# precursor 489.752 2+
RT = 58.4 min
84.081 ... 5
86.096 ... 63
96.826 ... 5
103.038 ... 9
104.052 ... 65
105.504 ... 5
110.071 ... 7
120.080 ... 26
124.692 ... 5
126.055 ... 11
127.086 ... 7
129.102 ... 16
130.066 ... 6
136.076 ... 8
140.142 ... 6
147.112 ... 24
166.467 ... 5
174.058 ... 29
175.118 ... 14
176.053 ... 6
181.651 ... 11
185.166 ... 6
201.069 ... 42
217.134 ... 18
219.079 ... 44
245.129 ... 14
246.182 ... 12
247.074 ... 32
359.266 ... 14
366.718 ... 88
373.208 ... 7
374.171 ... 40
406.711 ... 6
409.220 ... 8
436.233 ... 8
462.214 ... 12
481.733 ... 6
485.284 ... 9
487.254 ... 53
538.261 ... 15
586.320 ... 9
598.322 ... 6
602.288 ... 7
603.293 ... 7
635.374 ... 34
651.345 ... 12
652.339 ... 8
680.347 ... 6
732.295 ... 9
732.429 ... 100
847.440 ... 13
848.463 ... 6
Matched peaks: {"84.081": "immonium K-17", "86.096": "immonium L/I", "104.052": "immonium M", "120.080": "immonium F", "129.102": "y1-18", "147.112": "y1", "217.134": "internal PF-28", "219.079": "a2", "245.129": "internal PF", "246.182": "y2", "247.074": "b2", "359.266": "y3", "366.718": "y6^2", "374.171": "internal PFE", "487.254": "internal PFEL", "586.320": "internal PFELV", "635.374": "y5", "732.429": "y6"}
Match: MDPFELVK
Conf.: 0.99
Chemical formula: C45H71N9O13S; Explained intensity: 67%; Bond coverage: 5 of 7; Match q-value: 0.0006; Protein: Phospho-2-dehydro-3-deoxyheptonate aldolase 1, chloroplastic (DHS1, P29976); Location: 365-372; Taxon: Arabidopsis thaliana; Residues the ladder does not order: M1-D2, F4-E5

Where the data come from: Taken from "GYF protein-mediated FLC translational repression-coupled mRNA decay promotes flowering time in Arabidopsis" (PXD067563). The biological material was derived from Arabidopsis thaliana. Recorded for this sample: material: seedlings; time: 1 week old; genotype: wild type; treatment: GFP-Trap pull-down; extract: GFP-Trap immunoprecipitate, on-bead digest. Proteolytic enzyme: trypsin. How were the spectra acquired? On Orbitrap Eclipse, using HCD.